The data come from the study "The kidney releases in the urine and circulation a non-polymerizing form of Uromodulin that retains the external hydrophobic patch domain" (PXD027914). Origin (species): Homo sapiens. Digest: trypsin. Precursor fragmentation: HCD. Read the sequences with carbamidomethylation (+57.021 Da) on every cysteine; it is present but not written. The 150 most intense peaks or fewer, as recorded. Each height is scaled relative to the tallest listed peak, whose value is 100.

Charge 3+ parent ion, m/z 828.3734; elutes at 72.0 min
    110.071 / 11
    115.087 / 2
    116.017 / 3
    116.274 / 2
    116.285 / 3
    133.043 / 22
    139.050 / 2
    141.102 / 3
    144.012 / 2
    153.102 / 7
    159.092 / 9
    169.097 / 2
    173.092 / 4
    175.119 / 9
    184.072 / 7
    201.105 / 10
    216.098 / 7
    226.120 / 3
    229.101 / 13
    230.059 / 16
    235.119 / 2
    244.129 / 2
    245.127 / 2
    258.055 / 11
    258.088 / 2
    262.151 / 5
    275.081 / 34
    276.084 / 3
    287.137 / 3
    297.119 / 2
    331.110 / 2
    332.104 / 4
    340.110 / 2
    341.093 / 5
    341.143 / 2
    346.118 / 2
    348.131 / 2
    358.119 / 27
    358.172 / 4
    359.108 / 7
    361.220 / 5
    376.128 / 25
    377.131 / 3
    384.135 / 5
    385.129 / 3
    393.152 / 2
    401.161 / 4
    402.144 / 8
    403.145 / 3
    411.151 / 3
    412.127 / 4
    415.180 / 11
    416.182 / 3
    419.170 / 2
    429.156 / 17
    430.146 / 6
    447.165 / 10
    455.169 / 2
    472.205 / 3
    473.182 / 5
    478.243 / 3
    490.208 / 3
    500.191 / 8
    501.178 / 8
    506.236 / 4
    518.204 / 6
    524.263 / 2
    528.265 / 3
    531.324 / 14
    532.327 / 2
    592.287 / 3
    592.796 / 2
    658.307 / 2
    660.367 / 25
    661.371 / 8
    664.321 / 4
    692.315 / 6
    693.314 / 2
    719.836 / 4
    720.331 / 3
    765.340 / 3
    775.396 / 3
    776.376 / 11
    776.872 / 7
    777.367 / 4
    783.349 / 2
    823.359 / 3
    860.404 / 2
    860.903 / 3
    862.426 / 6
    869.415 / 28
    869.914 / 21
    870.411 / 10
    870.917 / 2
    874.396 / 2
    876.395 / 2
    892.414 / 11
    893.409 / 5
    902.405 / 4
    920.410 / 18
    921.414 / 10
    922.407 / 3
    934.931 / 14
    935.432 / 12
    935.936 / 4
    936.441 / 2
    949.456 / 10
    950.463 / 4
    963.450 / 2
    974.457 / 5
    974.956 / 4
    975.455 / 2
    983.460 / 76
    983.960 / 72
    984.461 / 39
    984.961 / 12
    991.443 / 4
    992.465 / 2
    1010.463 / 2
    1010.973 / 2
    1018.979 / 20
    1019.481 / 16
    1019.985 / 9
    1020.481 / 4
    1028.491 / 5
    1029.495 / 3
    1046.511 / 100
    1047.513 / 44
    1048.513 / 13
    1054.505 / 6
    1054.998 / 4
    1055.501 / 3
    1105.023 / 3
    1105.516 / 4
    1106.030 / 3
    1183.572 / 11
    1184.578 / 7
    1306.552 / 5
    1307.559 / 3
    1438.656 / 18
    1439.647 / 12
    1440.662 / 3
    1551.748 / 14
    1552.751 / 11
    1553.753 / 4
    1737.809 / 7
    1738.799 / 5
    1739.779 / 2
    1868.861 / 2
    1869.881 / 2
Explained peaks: 175.12 y1, 262.15 y2, 361.22 y3, 531.32 y5, 660.37 y6, 775.40 y7, 862.43 y8, 949.46 y9, 1046.51 y10, 1183.57 y11, 592.29 y11++, 1438.66 y14, 719.84 y14++, 1551.75 y15, 776.38 y15++, 1737.81 y16, 869.42 y16++, 1868.86 y17, 934.93 y17++, 983.46 y18++, 1018.98 y19++, 1054.51 y20++, 1105.02 y21++, 275.08 b2, 376.13 b3, 447.17 b4, 518.20 b5, 245.13 y2-NH3, 1028.49 y10-H2O, 860.40 y16-H2O++, 860.90 y16-NH3++, 974.46 y18-H2O++, 1010.46 y19-NH3++, 258.06 b2-NH3, 358.12 b3-H2O, 429.16 b4-H2O, 500.19 b5-H2O, 501.18 b5-NH3, 133.04 a1, 348.13 a3, 419.17 a4, 490.21 a5, 141.10 AP-CO internal, 169.10 AP internal, 173.09 TA internal, 201.11 PM-CO internal, 216.10 NT internal, 226.12 TAA-H2O internal, 229.10 PM internal, 235.12 HP internal, 244.13 TAA internal, 287.14 NTA internal, 358.17 NTAA internal, 393.15 N[Ammonia-loss]GTH internal, 415.18 PMW internal, 528.27 PMWL internal, 110.07 H immonium, 159.09 W immonium, 276.08 b2 isotope, 377.13 b3 isotope, 416.18 PMW internal isotope, 532.33 y5 isotope, 661.37 y6 isotope, 720.33 y14++ isotope, 776.87 y15++ isotope, 777.37 y15++ 2nd isotope, 869.91 y16++ isotope, 870.41 y16++ 2nd isotope, 870.92 y16++ 3rd isotope, 935.43 y17++ isotope, 935.94 y17++ 2nd isotope, 936.44 y17++ 3rd isotope, 950.46 y9 isotope, 974.96 y18-H2O++ isotope, 975.46 y18-H2O++ 2nd isotope, 983.96 y18++ isotope, 984.46 y18++ 2nd isotope, 984.96 y18++ 3rd isotope, 1010.97 y19-NH3++ isotope, 1019.48 y19++ isotope, 1019.99 y19++ 2nd isotope, 1020.48 y19++ 3rd isotope, 1029.50 y10-H2O isotope, 1047.51 y10 isotope, 1048.51 y10 2nd isotope, 1055.00 y20++ isotope, 1055.50 y20++ 2nd isotope, 1105.52 y21++ isotope, 1184.58 y11 isotope, 1552.75 y15 isotope, 1553.75 y15 2nd isotope, 1738.80 y16 isotope
Top hit: CNTAAPMWLN[Ammonia-loss]GTHPSSDEGIVSR
Probability: 70%
Observed mass: 2482.098 Da